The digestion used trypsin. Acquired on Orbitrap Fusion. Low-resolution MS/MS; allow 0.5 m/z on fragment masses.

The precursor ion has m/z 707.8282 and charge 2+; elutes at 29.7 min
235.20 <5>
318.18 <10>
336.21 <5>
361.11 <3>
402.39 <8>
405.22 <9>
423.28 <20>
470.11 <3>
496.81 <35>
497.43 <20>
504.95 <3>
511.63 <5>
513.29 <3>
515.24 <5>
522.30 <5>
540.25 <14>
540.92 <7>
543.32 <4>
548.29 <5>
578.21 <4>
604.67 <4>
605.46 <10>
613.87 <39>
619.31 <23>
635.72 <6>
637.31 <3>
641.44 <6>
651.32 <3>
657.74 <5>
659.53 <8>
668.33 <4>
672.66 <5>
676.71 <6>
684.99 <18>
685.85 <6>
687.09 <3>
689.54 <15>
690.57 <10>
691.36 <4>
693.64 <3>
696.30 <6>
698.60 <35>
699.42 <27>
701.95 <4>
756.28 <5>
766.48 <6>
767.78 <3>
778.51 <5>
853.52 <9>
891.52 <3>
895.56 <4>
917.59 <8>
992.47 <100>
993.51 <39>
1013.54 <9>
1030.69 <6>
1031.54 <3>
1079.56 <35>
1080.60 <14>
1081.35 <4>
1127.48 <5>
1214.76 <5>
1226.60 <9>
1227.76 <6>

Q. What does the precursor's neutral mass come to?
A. Using (m/z − 1.00728) × 2, the mass is 1413.642 Da.

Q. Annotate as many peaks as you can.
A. 522.30 is y(4), 637.31 is y(5), 766.48 is y(6), 895.56 is y(7), 992.47 is y(8), 496.81 is y(8)^2, 1079.56 is y(9), 540.25 is y(9)^2, 1226.60 is y(10), 613.87 is y(10)^2, 336.21 is b(3), 423.28 is b(4), 778.51 is b(7), 1127.48 is b(10), 619.31 is y(5)-18, 318.18 is b(3)-18, 405.22 is b(4)-18, 698.60 is parent-18^2, 993.51 is y(8) 13C, 1080.60 is y(9) 13C, 1227.76 is y(10) 13C

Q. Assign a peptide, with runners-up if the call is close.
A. {"TSFSPEEDSFLR": 0.99}

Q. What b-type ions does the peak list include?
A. b3, b4, b7 and b10.